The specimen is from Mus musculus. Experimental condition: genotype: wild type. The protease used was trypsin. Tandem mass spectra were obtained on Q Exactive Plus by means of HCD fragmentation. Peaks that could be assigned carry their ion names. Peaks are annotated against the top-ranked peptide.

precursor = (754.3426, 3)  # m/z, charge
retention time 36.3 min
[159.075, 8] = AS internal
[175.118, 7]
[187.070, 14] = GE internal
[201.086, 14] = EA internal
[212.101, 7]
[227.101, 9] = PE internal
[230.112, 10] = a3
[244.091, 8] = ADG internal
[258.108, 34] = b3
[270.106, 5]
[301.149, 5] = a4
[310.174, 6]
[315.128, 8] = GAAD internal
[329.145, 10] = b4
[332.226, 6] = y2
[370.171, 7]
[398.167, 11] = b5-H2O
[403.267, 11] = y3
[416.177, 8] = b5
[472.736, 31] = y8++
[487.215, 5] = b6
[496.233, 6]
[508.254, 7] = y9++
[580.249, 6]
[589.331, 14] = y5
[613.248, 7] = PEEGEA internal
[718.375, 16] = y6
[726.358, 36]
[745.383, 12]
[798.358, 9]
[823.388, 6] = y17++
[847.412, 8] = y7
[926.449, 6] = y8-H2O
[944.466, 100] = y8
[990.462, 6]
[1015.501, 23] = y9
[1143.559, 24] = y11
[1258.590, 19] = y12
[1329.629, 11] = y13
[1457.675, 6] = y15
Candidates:
1) AGEASAESTGAADGAAPEEGEAK[+57.0215]K	0.70